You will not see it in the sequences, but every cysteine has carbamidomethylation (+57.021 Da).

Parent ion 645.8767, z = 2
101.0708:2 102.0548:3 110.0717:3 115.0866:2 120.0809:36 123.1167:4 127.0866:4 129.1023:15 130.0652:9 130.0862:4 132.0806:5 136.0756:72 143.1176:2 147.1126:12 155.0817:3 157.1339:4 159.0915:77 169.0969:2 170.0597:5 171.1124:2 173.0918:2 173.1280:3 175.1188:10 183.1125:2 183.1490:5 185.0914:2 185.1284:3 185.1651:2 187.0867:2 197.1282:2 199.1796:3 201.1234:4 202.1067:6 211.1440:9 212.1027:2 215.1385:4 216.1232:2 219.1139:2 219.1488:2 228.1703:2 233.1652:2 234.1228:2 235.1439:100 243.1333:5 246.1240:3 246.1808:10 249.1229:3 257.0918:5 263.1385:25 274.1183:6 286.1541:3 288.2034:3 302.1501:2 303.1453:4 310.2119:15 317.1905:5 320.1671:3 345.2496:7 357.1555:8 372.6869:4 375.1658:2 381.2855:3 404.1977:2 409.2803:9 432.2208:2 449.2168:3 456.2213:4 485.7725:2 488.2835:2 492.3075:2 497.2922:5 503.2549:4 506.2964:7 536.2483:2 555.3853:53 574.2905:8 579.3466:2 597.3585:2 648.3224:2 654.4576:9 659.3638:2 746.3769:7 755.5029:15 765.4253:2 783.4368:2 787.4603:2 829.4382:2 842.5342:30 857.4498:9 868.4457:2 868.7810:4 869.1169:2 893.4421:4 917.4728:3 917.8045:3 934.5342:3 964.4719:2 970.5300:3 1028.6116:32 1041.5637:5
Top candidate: YVWSTVPLVVK, probability 99%
PTMs: none
Elemental formula: C64H99N13O15
Calculated mass: 1289.7384 Da
Matched intensity: 67%
Stretches of unproven order: Y1-V2, P7-L8
Marked peaks:
ion	m/z
y1-H2O	129.1023
y1-NH3	130.0862
Imm-Y	136.0756
y1	147.1126
Imm-W	159.0915
internal TV-CO	173.1280
internal TV-H2O	183.1125
internal PL-CO	183.1490
internal VP	197.1282
internal TV	201.1234
internal PL	211.1440
y2-H2O	228.1703
a2	235.1439
internal WS-CO	246.1240
y2	246.1808
b2	263.1385
internal WS	274.1183
internal VW	286.1541
internal VPL	310.2119
y3	345.2496
internal WST-H2O	357.1555
internal WST	375.1658
internal VPLV	409.2803
b3	449.2168
y9-NH3 2+	506.2964
b4	536.2483
y5	555.3853
y6	654.4576
y7	755.5029
y8	842.5342
y9	1028.6116

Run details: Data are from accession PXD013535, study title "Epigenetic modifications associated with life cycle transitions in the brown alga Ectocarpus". Sample source (organism): Ectocarpus siliculosus. Recorded for this sample: strain: Ec32; material: histones from isolated nuclei; extract: acid-extracted histones, SDS-PAGE gel band, protease digest. The sample was digested using trypsin. Acquired on Q Exactive HF-X with HCD.